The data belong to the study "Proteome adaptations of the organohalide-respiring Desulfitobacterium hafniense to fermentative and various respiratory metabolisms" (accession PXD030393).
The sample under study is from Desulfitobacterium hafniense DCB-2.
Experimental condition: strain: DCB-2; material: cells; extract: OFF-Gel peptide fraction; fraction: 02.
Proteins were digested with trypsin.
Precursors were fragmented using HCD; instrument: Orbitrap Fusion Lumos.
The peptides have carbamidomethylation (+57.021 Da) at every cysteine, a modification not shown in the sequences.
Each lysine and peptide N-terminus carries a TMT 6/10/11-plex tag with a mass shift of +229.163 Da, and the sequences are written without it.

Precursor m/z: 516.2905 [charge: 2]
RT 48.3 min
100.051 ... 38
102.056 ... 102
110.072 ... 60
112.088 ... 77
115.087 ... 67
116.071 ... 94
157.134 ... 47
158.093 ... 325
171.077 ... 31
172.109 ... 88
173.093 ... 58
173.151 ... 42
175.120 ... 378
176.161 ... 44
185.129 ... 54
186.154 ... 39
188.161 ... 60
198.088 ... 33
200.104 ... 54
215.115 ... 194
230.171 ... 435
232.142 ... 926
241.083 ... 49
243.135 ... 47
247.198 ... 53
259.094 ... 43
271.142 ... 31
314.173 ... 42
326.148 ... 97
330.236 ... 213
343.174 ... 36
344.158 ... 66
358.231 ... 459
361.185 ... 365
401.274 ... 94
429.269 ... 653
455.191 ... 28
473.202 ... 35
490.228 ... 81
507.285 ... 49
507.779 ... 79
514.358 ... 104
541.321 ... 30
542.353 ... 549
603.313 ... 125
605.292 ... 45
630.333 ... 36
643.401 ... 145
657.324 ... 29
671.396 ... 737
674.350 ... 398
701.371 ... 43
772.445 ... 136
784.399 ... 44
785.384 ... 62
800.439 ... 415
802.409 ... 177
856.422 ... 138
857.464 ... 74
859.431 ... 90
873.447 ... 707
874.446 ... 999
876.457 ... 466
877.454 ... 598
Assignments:
y(1) +R: 175.12
y(2) +G: 232.14
y(3) +E: 361.19
y(4) +E: 490.23
y(5) +L: 603.31
y(6) +A: 674.35
b(1) +Q: 358.23
b(2) +A: 429.27
b(3) +L: 542.35
b(4) +E: 671.40
b(5) +E: 800.44
b(6) +G: 857.46
y(1)-NH3: 158.09
y(2)-NH3: 215.12
y(3)-H2O: 343.17
y(3)-NH3: 344.16
y(4)-NH3: 473.20
y(6)-NH3: 657.32
a(1): 330.24
a(2): 401.27
a(3): 514.36
a(4): 643.40
a(5): 772.45
parent-H2O++: 507.29
parent-NH3++: 507.78
internal-AL-CO: 157.13
internal-AL: 185.13
internal-EE-H2O: 241.08
internal-LE: 243.14
internal-EE: 259.09
internal-ALE: 314.17
immonium E: 102.06
immonium R-NH3: 112.09
intact tag: 230.17
Leading candidate: QALEEGR
Confidence: very strong, 99%
Mods: only the fixed ones | Mass error: +5.3 ppm | Share of listed intensity explained: 63% | Backbone bonds with an ion: 6 of 6 | Protein: Oxidoreductase domain protein (Dhaf_4503, B8FWK6) | Position in protein: 136-142 | Neutral mass: 1030.566 Da